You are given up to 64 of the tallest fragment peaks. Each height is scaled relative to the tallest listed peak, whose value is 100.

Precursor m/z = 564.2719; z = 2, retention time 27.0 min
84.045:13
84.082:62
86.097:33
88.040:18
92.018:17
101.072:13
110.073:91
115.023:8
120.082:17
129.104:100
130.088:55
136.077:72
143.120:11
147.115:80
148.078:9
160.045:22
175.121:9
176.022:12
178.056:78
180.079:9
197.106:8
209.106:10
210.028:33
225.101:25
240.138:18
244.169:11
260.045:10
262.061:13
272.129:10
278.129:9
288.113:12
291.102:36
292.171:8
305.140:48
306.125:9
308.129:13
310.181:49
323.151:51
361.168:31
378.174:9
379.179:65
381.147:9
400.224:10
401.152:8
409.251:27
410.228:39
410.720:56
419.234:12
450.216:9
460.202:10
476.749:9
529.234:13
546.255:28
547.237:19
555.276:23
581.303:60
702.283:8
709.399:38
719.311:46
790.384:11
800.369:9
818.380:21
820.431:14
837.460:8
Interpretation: (+27.99)-FDQKGDVYK [0.85]
PTMs: formylation on the N-terminus
Error: -0.2 ppm
Matched intensity: 56%
Bonds covered: 7 of 8
Protein match: Lipoamide acyltransferase component of branched-chain alpha-keto acid dehydrogenase complex, mitochondrial (Dbt, P53395)
Protein positions: 432-440
Taxon: Mus musculus
Neutral mass: 1126.529 Da
Stretches of unproven order: G5-D6
Ions assigned: imm Q-NH3 at 84.045; imm K-NH3 at 84.082; imm D at 88.040; imm Q at 101.072; imm F at 120.082; y_1-H2O at 129.104; y_1-NH3 at 130.088; imm Y at 136.077; y_1 at 147.115; a_1 at 148.078; internal GDV at 272.129; b_2 at 291.102; y_2-H2O at 292.171; y_2 at 310.181; internal DVY at 378.174; internal KGDV at 400.224; b_3-H2O at 401.152; y_3 at 409.251; y_7-H2O^2 at 410.228; y_7-NH3^2 at 410.720; y_7^2 at 419.234; y_8^2 at 476.749; parent-H2O^2 at 555.276; y_5 at 581.303; b_6-NH3 at 702.283; y_6 at 709.399; b_6 at 719.311; a_7 at 790.384; b_7-H2O at 800.369; b_7 at 818.380; y_7-NH3 at 820.431; y_7 at 837.460

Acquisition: The specimen is from Mus musculus. The digest was prepared with trypsin. Precursors were fragmented using HCD; instrument: Orbitrap Eclipse.